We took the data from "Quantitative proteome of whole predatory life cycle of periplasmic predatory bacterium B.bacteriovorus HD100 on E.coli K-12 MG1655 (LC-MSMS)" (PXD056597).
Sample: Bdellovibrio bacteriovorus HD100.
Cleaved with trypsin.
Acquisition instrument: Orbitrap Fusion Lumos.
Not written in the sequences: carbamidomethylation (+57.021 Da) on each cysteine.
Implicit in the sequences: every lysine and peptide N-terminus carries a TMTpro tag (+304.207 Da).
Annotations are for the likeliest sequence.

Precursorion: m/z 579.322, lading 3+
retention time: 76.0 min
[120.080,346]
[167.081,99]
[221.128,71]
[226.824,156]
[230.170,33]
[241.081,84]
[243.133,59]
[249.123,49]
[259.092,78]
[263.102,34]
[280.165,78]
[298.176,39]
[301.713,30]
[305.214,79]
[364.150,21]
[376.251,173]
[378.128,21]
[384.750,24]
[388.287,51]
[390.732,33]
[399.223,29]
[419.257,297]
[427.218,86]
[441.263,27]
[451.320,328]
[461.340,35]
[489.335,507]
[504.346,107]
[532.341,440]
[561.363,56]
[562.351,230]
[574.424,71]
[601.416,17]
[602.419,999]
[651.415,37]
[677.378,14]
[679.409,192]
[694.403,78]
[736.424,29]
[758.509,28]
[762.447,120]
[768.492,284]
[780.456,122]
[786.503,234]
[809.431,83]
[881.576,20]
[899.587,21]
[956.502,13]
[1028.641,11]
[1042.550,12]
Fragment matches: y1 +K = 451.320; y3 +DQ = 694.403; y4 +D = 809.431; y5 +F = 956.502; b1 +N = 419.257; b2 +I = 532.341; b3 +F = 679.409; b4 +T = 780.456; b6 +FD = 1042.550; y2-NH3 = 562.351; y3-NH3 = 677.378; b4-H2O = 762.447; a2 = 504.346; a3 = 651.415; int(TFD) = 364.150; int(FDD) = 378.128; imm. F = 120.080; intact tag = 305.214
Candidates, best first: {"NIFTFDDQK": "99%"}
PTMs: only the fixed ones
Calculated monoisotopic mass: 1734.9438 Da
Intensity explained: 42%
Bond coverage: 7 of 8
Protein: ABC-type dipeptide/oligopeptide/nickel transport systems (oppA, Q6MLN5)
Protein positions: 53-61
Species: Bdellovibrio bacteriovorus
Precursor neutral mass: 1734.944 Da
Order taken from the database: D7-Q8